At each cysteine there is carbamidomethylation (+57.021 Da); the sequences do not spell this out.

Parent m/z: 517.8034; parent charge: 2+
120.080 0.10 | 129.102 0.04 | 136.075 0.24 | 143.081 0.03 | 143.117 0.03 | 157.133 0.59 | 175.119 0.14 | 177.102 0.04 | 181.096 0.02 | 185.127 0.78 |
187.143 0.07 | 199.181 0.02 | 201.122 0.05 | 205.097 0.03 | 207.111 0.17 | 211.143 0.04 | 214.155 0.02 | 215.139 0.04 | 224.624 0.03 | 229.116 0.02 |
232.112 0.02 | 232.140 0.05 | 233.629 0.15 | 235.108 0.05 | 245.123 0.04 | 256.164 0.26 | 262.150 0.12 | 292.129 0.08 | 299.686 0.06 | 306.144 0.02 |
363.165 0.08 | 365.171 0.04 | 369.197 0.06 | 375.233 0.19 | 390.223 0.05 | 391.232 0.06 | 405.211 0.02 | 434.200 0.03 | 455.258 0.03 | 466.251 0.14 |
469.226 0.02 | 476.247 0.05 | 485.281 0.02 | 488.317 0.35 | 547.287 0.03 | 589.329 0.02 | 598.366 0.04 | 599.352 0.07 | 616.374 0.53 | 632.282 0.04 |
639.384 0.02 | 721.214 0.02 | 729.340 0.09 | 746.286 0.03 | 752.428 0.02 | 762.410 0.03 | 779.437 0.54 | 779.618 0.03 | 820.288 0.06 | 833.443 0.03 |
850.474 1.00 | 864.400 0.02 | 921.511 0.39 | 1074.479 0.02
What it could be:
1. LAAYQIISR (prob. 99%)
Chemical formula: C47H79N13O13 | Precursor mass error: +0.2 ppm | Bond coverage: 8 of 8 | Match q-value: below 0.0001 | Protein match: CAP-G condensin subunit (capg-2, Q20818) | Position in protein: 323-331 | Organism: Caenorhabditis elegans | Measured neutral mass: 1033.592 Da | Residues the ladder does not order: none
Assignments:
175.119,y1
262.150,y2
375.233,y3
488.317,y4
616.374,y5
779.437,y6
390.223,y6(2+)
850.474,y7
921.511,y8
185.127,b2
256.164,b3
547.287,b5
245.123,y2-17
598.366,y5-18
599.352,y5-17
299.686,y5-18(2+)
762.410,y6-17
833.443,y7-17
157.133,a2
143.081,int(AA)
201.122,int(IS)
207.111,int(AY-28)
235.108,int(AY)
292.129,int(YQ)
306.144,int(AAY)
363.165,int(AYQ)
405.211,int(YQI)
434.200,int(AAYQ)
476.247,int(AYQI)
136.075,immonium Y

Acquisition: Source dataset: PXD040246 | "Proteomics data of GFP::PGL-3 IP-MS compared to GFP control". Source organism: Caenorhabditis elegans. Conditions of this sample: material: embryos; treatment: heat stress (26 °C); extract: GFP-Trap immunoprecipitation. For digestion, trypsin was used. Which instrument and fragmentation? Orbitrap Exploris 480 and HCD.